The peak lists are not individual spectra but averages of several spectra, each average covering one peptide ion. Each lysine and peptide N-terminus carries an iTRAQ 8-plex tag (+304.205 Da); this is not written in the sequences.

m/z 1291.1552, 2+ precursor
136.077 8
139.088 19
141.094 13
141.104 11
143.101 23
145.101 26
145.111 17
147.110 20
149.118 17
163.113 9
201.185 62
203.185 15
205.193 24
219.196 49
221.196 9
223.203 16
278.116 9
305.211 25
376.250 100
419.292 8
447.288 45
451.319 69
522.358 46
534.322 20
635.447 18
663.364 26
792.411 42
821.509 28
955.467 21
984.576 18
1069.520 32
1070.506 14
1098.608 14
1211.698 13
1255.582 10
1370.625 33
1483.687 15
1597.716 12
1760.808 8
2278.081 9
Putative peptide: AASEEYNWDLNYGEIAK, secure
Mods: only the fixed ones
Molecular formula: C102[13C]14H173N27[15N]2O37
Intensity explained: 65%
Cleavages seen: 15 of 16
From protein: 6-phosphogluconate dehydrogenase, decarboxylating (gnd, P00350)
Position in protein: 342-358
Organism: Escherichia coli
Residues the ladder does not order: G13-E14
Peaks accounted for:
  136.077 immonium Y
  278.116 internal YN
  305.211 cleaved tag
  376.250 b1
  419.292 a2
  447.288 b2
  451.319 y1
  522.358 y2
  534.322 b3
  635.447 y3
  663.364 b4
  792.411 b5
  821.509 y5
  955.467 b6
  984.576 y6
  1069.520 b7
  1070.506 b7 iso1
  1098.608 y7
  1211.698 y8
  1255.582 b8
  1370.625 b9
  1483.687 b10
  1597.716 b11
  1760.808 b12

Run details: The sample was prepared from Escherichia coli. Dissociation method: HCD.